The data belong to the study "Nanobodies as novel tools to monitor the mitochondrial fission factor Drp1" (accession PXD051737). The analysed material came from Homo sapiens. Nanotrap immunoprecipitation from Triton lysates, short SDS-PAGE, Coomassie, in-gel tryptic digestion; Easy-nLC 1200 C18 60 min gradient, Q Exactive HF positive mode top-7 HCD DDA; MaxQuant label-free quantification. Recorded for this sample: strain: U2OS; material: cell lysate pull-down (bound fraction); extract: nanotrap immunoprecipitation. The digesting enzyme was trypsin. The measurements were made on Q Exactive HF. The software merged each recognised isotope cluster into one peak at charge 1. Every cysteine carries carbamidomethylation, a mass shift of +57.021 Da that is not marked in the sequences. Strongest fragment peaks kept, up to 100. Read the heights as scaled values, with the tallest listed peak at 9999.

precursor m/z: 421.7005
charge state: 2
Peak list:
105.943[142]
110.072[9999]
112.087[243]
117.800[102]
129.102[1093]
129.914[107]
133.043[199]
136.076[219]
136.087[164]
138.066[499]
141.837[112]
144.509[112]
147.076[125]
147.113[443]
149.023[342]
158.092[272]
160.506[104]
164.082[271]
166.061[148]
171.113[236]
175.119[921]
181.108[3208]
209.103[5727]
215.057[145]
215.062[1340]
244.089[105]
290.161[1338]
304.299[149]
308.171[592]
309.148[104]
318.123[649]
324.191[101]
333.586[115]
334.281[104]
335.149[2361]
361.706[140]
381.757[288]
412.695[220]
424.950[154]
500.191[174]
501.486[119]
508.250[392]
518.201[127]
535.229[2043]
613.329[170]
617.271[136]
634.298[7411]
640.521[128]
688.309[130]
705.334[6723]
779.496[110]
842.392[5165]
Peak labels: y1 +R (175.119), y2 +C (335.149), y4 +AE (535.229), y5 +V (634.298), y6 +A (705.334), b2 +HA (209.103), b3 +V (308.171), b5 +AE (508.250), y1-NH3 (158.092), y2-NH3 (318.123), y4-NH3 (518.201), y5-NH3 (617.271), y6-NH3 (688.309), b3-H2O (290.161), a2 (181.108), prec-H2O(2+) (412.695), prec (842.392), int AV (171.113), immonium H (110.072), immonium R-NH3 (112.087), immonium C(cam) (133.043)
What it could be:
- HAVAECR - 98%
Modified residues: only the fixed ones; Precursor mass error: -0.0 ppm; Matched intensity: 87%; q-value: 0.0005; From protein: Aspartyl aminopeptidase (DNPEP, Q9ULA0); Location: 43-49; Taxon: Homo sapiens; Precursor neutral mass: 841.386 Da; Order not fixed by the main ion series: A4-E5